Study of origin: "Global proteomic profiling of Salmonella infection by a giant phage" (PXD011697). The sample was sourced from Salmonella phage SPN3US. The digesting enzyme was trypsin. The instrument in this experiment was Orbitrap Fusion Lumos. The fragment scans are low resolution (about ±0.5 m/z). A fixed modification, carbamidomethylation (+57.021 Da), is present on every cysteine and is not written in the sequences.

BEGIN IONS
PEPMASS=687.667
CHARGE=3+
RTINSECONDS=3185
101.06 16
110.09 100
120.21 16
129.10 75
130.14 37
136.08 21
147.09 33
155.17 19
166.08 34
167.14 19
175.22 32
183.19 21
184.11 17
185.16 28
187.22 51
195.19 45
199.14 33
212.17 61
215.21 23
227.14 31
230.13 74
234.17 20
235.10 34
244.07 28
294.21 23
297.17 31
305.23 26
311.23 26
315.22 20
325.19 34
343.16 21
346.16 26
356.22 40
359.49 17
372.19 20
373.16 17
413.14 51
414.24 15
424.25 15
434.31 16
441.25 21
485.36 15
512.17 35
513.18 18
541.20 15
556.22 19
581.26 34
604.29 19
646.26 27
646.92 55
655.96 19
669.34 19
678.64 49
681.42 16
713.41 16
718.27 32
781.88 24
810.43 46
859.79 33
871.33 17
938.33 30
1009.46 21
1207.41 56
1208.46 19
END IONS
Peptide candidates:
1. GATIVGHW[Dioxidation]PTAGYHFEASK	high
PTMs: dioxidation on W8
Calculated monoisotopic mass: 2059.9752 Da
Backbone bonds with an ion: 16 of 18
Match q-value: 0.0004
Precursor neutral mass: 2059.979 Da
Residues the ladder does not order: G1-T3
Identified fragments: a2 (101.06) | imm H (110.09) | imm F (120.21) | b2 or y1-18 (129.10) | imm Y (136.08) | y1 (147.09) | b3 (230.13) | y2 (234.17) | y3 (305.23) | a4 (315.22) | b4-18 (325.19) | b4 (343.16) | b5-18 (424.25) | y4 (434.31) | y7^2 (441.25) | y10^2 (556.22) | y5 (581.26) | y11^2 (604.29) | y12^2 (713.41) | y6 (718.27) | y13^2 (781.88) | y14^2 (810.43) | y15^2 (859.79) | y8 (938.33) | y9 (1009.46) | y11 (1207.41) | y11+i (1208.46)